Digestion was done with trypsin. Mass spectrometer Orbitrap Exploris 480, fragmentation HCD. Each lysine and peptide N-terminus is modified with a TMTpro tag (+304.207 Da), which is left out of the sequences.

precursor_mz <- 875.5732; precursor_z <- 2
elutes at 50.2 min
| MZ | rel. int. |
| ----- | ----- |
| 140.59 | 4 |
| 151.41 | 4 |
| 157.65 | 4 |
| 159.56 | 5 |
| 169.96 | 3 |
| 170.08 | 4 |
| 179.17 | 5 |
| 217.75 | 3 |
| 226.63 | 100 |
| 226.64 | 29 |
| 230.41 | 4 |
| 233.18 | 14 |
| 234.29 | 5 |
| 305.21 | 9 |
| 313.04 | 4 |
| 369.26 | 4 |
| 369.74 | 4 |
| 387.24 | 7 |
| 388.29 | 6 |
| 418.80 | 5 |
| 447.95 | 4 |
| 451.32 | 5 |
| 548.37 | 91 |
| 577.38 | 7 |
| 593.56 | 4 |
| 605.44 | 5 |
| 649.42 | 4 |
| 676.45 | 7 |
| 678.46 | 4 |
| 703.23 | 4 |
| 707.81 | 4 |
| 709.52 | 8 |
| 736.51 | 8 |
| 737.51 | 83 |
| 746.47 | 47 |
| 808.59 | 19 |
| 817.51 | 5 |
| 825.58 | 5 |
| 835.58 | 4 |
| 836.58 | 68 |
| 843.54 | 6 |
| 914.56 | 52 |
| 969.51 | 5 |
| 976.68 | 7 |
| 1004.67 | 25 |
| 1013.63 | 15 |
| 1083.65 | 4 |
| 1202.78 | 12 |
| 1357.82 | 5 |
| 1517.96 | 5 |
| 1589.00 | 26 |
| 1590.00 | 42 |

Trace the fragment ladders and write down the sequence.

A neutral mass of 1749.132 Da follows from the precursor at m/z 875.5732 with charge 2+.

Reading from the C-terminal end, the y series starts at water plus a proton (19.018):
y1 451.32: +432.30 = K(+304.21)
y2 548.37: +97.05 = P
y3 649.42: +101.05 = T
y4 746.47: +97.05 = P
y5 817.51: +71.04 = A
y6 914.56: +97.05 = P
y7 1013.63: +99.07 = V
From the last y ion up to MH+: 736.51 = K(+304.21) with the terminal +304.21

The b series is read from the N-terminus and starts from a proton (1.007):
b1 737.51: +736.50 = K(+304.21) with the terminal +304.21
b2 836.58: +99.07 = V
b4 1004.67: +168.09 = a gap that fits A + P (order open)
b6 1202.78: +198.11 = a gap that fits P + T (order open)
MH+ - H2O - last b ion: 529.35 = a gap that fits K(+304.21) + P (order open)

Match: KVPAPTPK, calculated mass 1749.133 Da.

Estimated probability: 99%
Fragment assignments: y2 548.37 | b1 737.51 | b2 836.58 | y6 914.56 | y4 746.47 | b4 1004.67 | a2 808.59 | y7 1013.63 | b6 1202.78 | whole tag 305.21 | a1 709.52 | a4 976.68 | y1 451.32 | y5 817.51 | y3 649.42